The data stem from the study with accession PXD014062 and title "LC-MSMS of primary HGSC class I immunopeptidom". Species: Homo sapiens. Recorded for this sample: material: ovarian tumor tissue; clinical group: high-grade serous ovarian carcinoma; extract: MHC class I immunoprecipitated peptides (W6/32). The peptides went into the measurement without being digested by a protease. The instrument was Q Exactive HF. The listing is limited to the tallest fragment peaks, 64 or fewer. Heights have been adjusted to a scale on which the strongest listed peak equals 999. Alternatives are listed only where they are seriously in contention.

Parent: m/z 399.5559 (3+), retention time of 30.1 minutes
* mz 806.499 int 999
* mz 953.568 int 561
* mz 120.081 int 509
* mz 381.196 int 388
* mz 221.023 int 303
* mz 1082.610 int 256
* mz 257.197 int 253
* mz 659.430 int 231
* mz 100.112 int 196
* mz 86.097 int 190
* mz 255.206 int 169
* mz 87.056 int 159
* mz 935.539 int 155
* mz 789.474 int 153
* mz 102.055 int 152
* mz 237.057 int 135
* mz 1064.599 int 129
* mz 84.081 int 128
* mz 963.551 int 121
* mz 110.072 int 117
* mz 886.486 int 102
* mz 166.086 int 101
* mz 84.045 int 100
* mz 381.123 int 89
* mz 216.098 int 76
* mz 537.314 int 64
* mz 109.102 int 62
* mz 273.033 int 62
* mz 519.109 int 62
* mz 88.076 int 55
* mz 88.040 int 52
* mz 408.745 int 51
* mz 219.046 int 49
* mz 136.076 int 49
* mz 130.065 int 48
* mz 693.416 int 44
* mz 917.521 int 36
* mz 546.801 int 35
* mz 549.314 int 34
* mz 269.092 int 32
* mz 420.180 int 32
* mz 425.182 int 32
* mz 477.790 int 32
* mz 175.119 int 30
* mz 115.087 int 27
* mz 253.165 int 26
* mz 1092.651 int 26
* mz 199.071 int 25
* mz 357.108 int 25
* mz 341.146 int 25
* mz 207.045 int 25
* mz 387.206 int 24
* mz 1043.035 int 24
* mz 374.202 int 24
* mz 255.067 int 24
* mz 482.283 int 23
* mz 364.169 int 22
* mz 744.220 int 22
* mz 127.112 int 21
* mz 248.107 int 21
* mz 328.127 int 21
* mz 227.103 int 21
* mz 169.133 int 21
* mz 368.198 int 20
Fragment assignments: 166.086 [y1]; 537.314 [y4]; 693.416 [y5]; 806.499 [y6]; 953.568 [y7]; 1082.610 [y8]; 789.474 [y6-NH3]; 1064.599 [y8-H2O]; 87.056 [a1]; 216.098 [a2]; 84.045 [imm E-H2O]; 84.081 [imm K-NH3]; 86.097 [imm L/I]; 102.055 [imm E]; 120.081 [imm F]
Call: NEFLRSKRF
Estimated probability: 99%
Runners-up: none in contention
Elemental formula: C54H85N17O14
Calculated monoisotopic mass: 1195.6462 Da
Precursor error: -0.3 ppm
Cleavages seen: 6 of 8
From protein: Polyhomeotic-like protein 3 (PHC3, Q8NDX5)
Protein positions: 795-803